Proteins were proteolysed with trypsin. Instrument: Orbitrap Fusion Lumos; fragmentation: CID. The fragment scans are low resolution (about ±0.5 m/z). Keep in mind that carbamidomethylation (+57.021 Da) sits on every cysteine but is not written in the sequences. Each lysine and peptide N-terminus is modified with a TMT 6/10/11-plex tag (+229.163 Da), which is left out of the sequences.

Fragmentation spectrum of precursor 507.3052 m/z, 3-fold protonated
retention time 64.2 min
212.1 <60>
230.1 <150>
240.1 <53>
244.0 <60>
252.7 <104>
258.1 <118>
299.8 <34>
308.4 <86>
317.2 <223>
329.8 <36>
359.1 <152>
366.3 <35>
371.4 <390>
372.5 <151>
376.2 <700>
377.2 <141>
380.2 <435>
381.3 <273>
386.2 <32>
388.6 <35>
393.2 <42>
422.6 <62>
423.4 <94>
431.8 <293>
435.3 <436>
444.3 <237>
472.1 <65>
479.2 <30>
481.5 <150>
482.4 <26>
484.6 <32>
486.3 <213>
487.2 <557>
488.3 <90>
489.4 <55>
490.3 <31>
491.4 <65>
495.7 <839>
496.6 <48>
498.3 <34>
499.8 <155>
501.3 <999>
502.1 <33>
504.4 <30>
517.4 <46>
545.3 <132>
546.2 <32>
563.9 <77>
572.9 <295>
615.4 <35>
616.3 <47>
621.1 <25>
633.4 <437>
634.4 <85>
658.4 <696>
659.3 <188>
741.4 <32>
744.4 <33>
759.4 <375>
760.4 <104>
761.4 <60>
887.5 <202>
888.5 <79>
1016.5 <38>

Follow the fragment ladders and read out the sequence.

The neutral mass of the precursor (m/z 507.3052, 3+) is 1518.894 Da.

y ladder, starting at 19.018 for water plus a proton, read from the C-terminus:
y1 376.2: +357.2 = K(+229.16)
y2 504.4: +128.2 = Q
y3 633.4: +129.0 = E
MH+ minus the last y ion: 886.5 = a gap, left open

Stepping through the b ions from the N-terminus, beginning from a proton (1.007):
b 545.3: +544.3 = a gap that fits E + W, after taking off the terminal +229.16 (order open)
b 658.4: +113.1 = L/I
b 759.4: +101.0 = T
b 887.5: +128.1 = Q
b 1016.5: +129.0 = E
From the last b ion to the whole peptide (MH+ - H2O): 485.4 = a gap that fits K(+229.16) + Q (order open)

Together the steps give [544.3]LTQEQK, with each open stretch written as its mass. L stands for leucine or isoleucine, which have the same mass.

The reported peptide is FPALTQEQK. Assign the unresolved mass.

544.3 = [TMT6plex]-FPA (calculated 544.321)
Calculated mass 1518.881 Da; observed 1518.894 Da.

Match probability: 99%
Annotated peaks: 252.7 [y2^2], 317.2 [y3^2], 329.8 [b4^2], 359.1 [y1-NH3], 371.4 [b5-H2O^2], 376.2 [y1], 380.2 [b5^2], 431.8 [y5^2], 435.3 [b6-H2O^2], 444.3 [b6^2], 486.3 [y2-H2O], 499.8 [b7-H2O^2], 501.3 [p-H2O^3], 504.4 [y2], 517.4 [a3], 545.3 [b3], 546.2 [b3 M+1], 572.9 [b8^2], 615.4 [y3-H2O], 616.3 [y3-NH3], 633.4 [y3], 634.4 [y3 M+1], 658.4 [b4], 659.3 [b4 M+1], 741.4 [b5-H2O], 759.4 [b5], 760.4 [b5 M+1], 887.5 [b6], 888.5 [b6 M+1], 1016.5 [b7]